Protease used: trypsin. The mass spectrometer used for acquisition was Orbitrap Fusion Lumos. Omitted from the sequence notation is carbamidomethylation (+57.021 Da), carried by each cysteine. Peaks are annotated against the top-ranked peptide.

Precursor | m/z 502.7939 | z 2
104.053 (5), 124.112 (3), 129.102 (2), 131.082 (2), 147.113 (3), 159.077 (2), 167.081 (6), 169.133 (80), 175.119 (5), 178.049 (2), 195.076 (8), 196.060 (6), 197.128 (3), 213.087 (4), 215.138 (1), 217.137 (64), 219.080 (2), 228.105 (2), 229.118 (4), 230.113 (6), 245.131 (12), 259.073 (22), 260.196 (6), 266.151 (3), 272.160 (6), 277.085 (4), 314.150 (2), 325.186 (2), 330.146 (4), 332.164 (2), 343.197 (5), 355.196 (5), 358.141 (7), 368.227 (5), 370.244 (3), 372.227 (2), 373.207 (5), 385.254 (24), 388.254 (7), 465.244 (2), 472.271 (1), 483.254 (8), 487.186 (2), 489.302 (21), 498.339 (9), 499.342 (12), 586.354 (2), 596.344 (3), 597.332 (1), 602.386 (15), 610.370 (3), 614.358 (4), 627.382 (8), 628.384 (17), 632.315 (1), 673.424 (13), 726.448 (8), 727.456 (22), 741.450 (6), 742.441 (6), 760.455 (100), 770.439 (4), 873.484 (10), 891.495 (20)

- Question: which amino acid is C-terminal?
  Lysine, symbol K.

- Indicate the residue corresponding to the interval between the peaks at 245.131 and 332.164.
  Gap of 87.033 observed, consistent with residue mass 87.032 for serine (S).

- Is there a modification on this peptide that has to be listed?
  None.

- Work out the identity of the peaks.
  104.053 = imm(M), 129.102 = y1-H2O, 131.082 = SA-CO internal, 147.113 = y1, 159.077 = SA internal, 197.128 = LT-H2O internal, 215.138 = LT internal, 217.137 = a2, 219.080 = MS internal, 230.113 = TQ internal, 245.131 = b2, 260.196 = y2, 272.160 = SAL internal, 314.150 = b3-H2O, 325.186 = LTQ-H2O internal, 332.164 = b3, 343.197 = LTQ internal, 370.244 = y3-H2O, 373.207 = SALT internal, 388.254 = y3, 472.271 = y4-NH3, 489.302 = y4, 602.386 = y5, 673.424 = y6, 742.441 = y7-H2O, 760.455 = y7, 873.484 = y8-H2O, 891.495 = y8

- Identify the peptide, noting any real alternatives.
  1. LMSALTQLK	confident, 99%